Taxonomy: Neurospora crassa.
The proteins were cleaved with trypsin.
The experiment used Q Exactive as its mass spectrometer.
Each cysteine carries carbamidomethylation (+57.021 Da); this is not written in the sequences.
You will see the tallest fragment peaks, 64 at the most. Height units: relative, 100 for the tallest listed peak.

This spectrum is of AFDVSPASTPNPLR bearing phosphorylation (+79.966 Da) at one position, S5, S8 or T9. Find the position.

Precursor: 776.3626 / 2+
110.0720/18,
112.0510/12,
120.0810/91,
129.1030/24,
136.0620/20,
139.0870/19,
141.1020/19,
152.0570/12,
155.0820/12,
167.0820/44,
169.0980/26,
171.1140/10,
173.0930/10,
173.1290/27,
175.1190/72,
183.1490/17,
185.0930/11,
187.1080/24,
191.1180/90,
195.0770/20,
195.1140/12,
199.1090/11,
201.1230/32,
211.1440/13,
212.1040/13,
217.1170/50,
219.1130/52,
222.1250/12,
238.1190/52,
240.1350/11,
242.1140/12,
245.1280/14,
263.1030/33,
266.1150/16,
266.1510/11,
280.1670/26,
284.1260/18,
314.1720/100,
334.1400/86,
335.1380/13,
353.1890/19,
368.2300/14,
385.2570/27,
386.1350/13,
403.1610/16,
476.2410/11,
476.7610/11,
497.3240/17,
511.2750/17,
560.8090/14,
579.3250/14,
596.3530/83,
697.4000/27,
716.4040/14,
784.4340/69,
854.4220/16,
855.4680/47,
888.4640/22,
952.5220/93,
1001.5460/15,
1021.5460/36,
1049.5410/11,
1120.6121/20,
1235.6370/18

Looking at y7+ at 784.4340, y8+ at 855.4680 and y9+ at 952.5220, the match is with S5, not with S8. There is a fit between y7+ at 784.4340, y8+ at 855.4680 and y9+ at 952.5220 and S5, and none between y7+ at 784.4340, y8+ at 855.4680 and y9+ at 952.5220 and T9. S5 is the modified position, so the peptide reads AFDVS[Phospho]PASTPNPLR.

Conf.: 99%
Matched peaks: y9+ at 952.5220; imm(F) at 120.0810; a2+ at 191.1180; b3+ at 334.1400; y5+ at 596.3530; y1+ at 175.1190; y7+ at 784.4340; b2+ at 219.1130; y8+ at 855.4680; y10-H3PO4+ at 1021.5460; internal FD at 263.1030; y3+ at 385.2570; y6+ at 697.4000; internal PA at 169.0980; y11-H3PO4+ at 1120.6121; internal PA-CO at 141.1020; y12-H3PO4+ at 1235.6370; internal PL-CO at 183.1490; y10-H3PO4++ at 511.2750; y11-H3PO4++ at 560.8090; y3-NH3+ at 368.2300; y5-NH3+ at 579.3250; internal PN at 212.1040; internal PL at 211.1440; internal TP at 199.1090; y9++ at 476.7610; internal TP-CO at 171.1140